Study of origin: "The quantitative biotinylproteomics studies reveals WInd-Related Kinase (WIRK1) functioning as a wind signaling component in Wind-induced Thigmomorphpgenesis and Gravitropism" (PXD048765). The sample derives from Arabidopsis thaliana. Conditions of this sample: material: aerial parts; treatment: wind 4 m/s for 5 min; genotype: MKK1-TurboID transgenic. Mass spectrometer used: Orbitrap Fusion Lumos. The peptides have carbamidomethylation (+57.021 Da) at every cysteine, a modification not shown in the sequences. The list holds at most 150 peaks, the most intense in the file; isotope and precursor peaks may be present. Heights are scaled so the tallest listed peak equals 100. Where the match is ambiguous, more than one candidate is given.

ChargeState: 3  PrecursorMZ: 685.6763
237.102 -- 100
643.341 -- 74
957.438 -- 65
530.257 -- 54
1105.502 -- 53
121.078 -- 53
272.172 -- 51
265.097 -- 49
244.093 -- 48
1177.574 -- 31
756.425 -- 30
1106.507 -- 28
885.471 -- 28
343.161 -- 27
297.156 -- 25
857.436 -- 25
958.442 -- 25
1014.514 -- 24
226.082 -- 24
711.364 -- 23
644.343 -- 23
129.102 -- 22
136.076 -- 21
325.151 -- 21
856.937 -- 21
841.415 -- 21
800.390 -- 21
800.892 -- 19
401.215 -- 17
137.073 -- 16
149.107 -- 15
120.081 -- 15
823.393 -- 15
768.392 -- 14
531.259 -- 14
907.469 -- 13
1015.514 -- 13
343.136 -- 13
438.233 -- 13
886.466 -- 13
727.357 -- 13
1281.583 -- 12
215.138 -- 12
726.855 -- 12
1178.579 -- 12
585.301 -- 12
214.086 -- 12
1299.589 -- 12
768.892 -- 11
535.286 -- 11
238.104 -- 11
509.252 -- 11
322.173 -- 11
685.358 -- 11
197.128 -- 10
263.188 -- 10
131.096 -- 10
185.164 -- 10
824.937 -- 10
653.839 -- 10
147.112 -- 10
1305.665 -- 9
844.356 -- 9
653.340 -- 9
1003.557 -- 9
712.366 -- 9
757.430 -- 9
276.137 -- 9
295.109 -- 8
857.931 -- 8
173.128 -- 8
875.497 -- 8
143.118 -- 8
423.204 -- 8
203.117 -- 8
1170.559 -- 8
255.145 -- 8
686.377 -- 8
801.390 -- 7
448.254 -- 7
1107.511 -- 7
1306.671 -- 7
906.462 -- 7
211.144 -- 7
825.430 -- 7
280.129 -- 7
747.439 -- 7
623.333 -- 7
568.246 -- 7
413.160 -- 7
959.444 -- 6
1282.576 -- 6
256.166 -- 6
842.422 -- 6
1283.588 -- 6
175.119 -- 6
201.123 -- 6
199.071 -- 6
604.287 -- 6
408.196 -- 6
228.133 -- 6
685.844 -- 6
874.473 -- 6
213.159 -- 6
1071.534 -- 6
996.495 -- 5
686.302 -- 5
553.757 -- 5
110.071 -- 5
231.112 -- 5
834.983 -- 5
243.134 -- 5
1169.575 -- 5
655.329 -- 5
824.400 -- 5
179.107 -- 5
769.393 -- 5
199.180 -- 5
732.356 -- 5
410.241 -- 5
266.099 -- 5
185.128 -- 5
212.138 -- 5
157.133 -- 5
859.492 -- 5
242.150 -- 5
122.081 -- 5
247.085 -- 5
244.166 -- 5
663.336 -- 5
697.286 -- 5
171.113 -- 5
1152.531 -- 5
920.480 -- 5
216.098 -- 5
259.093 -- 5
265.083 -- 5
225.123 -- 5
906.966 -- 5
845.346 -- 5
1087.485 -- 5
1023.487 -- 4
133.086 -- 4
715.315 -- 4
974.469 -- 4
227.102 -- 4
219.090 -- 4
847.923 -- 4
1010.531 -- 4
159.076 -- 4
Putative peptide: ENVLFM[Oxidation]KYEEIIEEPR
Chance of being right: 0.99
Share of listed intensity explained: 50%
Bond coverage: 14 of 15
Source protein: Cytosolic sulfotransferase 11 (SOT11, Q8RV79)
Location: 243-258
Measured neutral mass: 2054.007 Da
Fragment matches:
ion	m/z
Imm-F	120.081
Imm-Y	136.076
y1	175.119
int. VL-CO	185.164
int. VL	213.159
int. EI-CO	215.138
a2	216.098
int. EI-H2O	225.123
b2-H2O	226.082
int. EP	227.102
int. EI	243.134
b2	244.093
y2-NH3	255.145
int. EE	259.093
y2	272.172
int. M[Oxidation]K	276.137
int. FM[Oxidation]	295.109
y5²⁺	322.173
b3-H2O	325.151
b3	343.161
y3	401.215
int. LFM[Oxidation]	408.196
int. FM[Oxidation]K	423.204
b4-H2O	438.233
y4	530.257
y4+i	531.259
int. M[Oxidation]KYE	568.246
b5-H2O	585.301
y5	643.341
y5+i	644.343
y10²⁺	653.340
y10²⁺+i	653.839
y11²⁺	726.855
y11²⁺+i	727.357
y6	756.425
y6+i	757.430
y12-CH4SO²⁺	768.392
y12-CH4SO²⁺+i	768.892
y12-CH4SO²⁺+2i	769.393
y12²⁺	800.390
y12²⁺+i	800.892
y12²⁺+2i	801.390
y13-CH4SO²⁺	824.937
y13-CH4SO²⁺+i	825.430
y13-H2O²⁺	847.923
y13²⁺	856.937
y13²⁺+i	857.436
y13²⁺+2i	857.931
y14-CH4SO²⁺	874.473
y7	885.471
y7+i	886.466
y14²⁺	906.462
y14²⁺+i	906.966
y8-H2O	996.495
y8	1014.514
y8+i	1015.514
b8-H2O	1023.487
b9-H2O	1152.531
b9	1170.559
y9	1177.574
y9+i	1178.579
b10-H2O	1281.583
b10-H2O+i	1282.576
b10-H2O+2i	1283.588
b10	1299.589
y10	1305.665
y10+i	1306.671